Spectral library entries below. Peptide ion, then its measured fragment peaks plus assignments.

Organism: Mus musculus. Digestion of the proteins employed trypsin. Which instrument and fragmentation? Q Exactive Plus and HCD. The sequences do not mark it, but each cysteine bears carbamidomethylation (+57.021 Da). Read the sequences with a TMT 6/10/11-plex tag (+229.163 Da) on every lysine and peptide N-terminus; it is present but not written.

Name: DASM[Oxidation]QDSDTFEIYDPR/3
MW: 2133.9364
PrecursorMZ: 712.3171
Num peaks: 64
101.071 3 Imm-Q
102.055 3 Imm-E
107.967 2
110.072 5
112.087 2 Imm-R-NH3
115.087 2
116.071 2
120.081 21 Imm-F
136.076 4 Imm-Y
140.082 3
153.066 2
158.092 4 y1-NH3+
175.119 25 y1+
199.071 2 int DT-H2O
203.066 2 int DS
212.139 3
215.139 2 int EI-CO
217.082 4 int DT
221.128 4 int TF-CO
227.066 2
230.170 5 whole tag
243.133 2 int EI
244.093 3 int QD
249.123 3 int TF
254.161 4 y2-H2O+
255.145 18 y2-NH3+
263.192 2
268.093 2
272.172 100 y2+
277.118 4 int FE
284.650 2
286.103 4 int SDT-H2O
288.203 2
293.163 1
302.169 3
304.114 2 int SDT
316.649 5
345.197 3 b1+
357.685 2
376.276 2
388.239 3 a2+
397.679 3
413.219 3
415.198 2
416.234 9 b2+
447.197 1
485.256 7 b3-H2O+
503.266 12 b3+
558.309 2
586.302 4 b4-CH4SO+
630.330 2
650.301 9 b4+
663.343 3 y5+
695.352 2
778.361 3 b5+
792.389 2 y6+
819.356 1
829.384 4 b6-CH4SO+
857.410 2
893.387 3 b6+
939.452 2 y7+
970.495 2
1031.450 2 b8-CH4SO+
1095.446 2 b8+
Confidence: 99%

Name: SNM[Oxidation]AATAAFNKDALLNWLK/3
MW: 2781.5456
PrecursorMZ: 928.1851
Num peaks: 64
110.071 5
120.081 6 Imm-F
136.075 5
159.091 8 Imm-W
173.149 4
175.118 19
175.156 3
176.159 6
186.152 4
188.159 5
227.102 4
228.133 4
230.169 63 whole tag
248.180 14
289.206 6 a1+
301.150 4
315.179 4
317.201 9 b1+
376.274 34 y1+
384.186 23
401.213 8
403.249 17 a2+
431.244 9 b2+
486.286 3
489.358 17 y2+
498.229 8
514.280 5 b3-CH4SO+
528.275 4
585.316 5 b4-CH4SO+
656.354 7 b5-CH4SO+
675.436 11 y3+
757.402 5 b6-CH4SO+
789.479 14 y4+
816.937 19
828.433 5 b7-CH4SO+
837.009 3 y10++
848.937 5 b12++
852.456 7
883.177 4
883.499 4
899.479 5 b8-CH4SO+
900.849 4
901.180 12
902.563 9 y5+
906.518 8
906.852 100 precursor-CH4SO+++
908.997 10
910.468 7
911.454 4
922.511 6 precursor-NH3+++
940.997 3 b14++
946.060 3 y12++
965.544 4
981.578 6 y13++
1022.560 7
1067.622 3 y15++
1086.681 12 y7+
1102.124 4
1115.599 3
1201.714 4 y8+
1272.702 5
1280.718 3
1281.214 13
1313.214 4
Confidence: 99%